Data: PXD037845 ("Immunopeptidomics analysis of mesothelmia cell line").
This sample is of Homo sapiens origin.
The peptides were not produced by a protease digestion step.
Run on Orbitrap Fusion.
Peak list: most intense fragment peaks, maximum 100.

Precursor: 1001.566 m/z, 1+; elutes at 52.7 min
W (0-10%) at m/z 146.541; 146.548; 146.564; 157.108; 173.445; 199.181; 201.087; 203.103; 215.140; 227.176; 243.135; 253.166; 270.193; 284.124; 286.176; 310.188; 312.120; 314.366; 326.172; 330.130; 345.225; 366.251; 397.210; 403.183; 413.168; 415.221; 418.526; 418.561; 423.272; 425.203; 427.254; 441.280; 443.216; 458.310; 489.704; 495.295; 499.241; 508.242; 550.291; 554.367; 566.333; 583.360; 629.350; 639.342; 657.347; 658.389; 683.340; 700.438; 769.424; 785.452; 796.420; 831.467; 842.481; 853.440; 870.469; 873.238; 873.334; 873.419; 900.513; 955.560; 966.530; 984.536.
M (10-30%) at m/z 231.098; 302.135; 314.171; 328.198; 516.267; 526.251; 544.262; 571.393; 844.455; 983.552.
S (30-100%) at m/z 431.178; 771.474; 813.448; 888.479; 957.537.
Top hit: TEAELIRGI
Match probability: 99%
Competing matches: none close
Modified residues: none
Molecular formula: C43H76N12O15
Calculated mass: 1000.5553 Da
Matched intensity: 58%
Bond coverage: 8 of 8
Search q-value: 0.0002
From protein: Condensin complex subunit 1 (NCAPD2, Q15021)
Neutral mass: 1000.559 Da
Peak labels:
199.181 → LI-CO internal
201.087 → EA internal
203.103 → a2
215.140 → EL-CO internal
227.176 → LI internal
231.098 → b2
243.135 → EL internal
270.193 → IR internal
302.135 → b3
312.120 → EAE-H2O internal
314.171 → AEL internal
330.130 → EAE internal
345.225 → y3
403.183 → a4
413.168 → b4-H2O
427.254 → AELI internal
431.178 → b4
441.280 → y4-NH3
443.216 → EAEL internal
458.310 → y4
516.267 → a5
526.251 → b5-H2O
544.262 → b5
554.367 → y5-NH3
571.393 → y5
629.350 → a6
639.342 → b6-H2O
657.347 → b6
700.438 → y6
771.474 → y7
785.452 → a7
796.420 → b7-NH3
813.448 → b7
853.440 → b8-NH3
870.469 → b8
900.513 → y8
983.552 → precursor-H2O
984.536 → precursor-NH3